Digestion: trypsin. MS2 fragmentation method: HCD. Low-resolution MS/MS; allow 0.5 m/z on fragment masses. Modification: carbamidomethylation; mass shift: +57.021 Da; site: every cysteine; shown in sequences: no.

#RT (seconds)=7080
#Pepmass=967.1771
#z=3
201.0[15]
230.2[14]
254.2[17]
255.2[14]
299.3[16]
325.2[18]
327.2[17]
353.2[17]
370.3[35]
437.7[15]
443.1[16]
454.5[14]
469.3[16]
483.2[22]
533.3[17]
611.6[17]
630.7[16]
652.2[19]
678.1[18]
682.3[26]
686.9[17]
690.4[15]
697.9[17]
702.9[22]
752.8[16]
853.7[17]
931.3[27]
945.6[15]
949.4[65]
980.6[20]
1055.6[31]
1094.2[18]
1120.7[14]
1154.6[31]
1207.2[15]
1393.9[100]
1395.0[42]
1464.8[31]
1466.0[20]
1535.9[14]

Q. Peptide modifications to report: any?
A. Nope.

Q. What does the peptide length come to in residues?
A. 29 residues in total.

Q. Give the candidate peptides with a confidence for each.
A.
  AVQALQAIQGLIGTAAPAAVTTYGEEEAR (99%)

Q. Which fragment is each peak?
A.
299.3	b_3
353.2	b_4-NH3
370.3	b_4
483.2	b_5
611.6	b_6
682.3	b_7
690.4	y_6
980.6	b_10
1055.6	y_9
1154.6	y_10
1393.9	y_13
1395.0	y_13 13C
1464.8	y_14
1535.9	y_15

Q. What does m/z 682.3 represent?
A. That peak, m/z 682.3, is b_7: the first 7 residues (AVQALQA), charge 1+.